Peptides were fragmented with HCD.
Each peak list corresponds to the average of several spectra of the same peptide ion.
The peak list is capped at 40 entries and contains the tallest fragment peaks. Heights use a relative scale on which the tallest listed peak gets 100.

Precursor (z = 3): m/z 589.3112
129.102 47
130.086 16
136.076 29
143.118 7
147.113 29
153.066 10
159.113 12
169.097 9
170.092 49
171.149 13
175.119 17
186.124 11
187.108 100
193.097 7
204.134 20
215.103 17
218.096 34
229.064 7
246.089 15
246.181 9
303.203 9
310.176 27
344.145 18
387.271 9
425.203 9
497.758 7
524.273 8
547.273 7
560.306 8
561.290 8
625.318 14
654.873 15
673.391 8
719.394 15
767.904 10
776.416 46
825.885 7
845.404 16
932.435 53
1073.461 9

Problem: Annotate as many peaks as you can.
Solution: y1-H2O = 129.102, y1-NH3 = 130.086, y1 = 147.113, y2-H2O = 186.124, a2 = 187.108, y2 = 204.134, b2 = 215.103, y3 = 303.203, b10²⁺ = 547.273, y5 = 560.306, y12²⁺ = 654.873, y6 = 673.391, y13²⁺ = 719.394, y14-NH3²⁺ = 767.904, y14²⁺ = 776.416

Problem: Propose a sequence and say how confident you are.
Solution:
1. DVNEAIRSHAIEQVGK | near certain

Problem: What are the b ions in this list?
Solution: b2 and b10.

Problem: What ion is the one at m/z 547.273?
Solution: Assignment for m/z 547.273: b10²⁺, i.e. the first 10 residues (DVNEAIRSHA), charge 2+.

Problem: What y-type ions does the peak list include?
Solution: y1, y2, y3, y5, y6, y12, y13 and y14.

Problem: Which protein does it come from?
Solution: Ketol-acid reductoisomerase (NADP(+)) (ilvC, P05793), residues 460 to 475.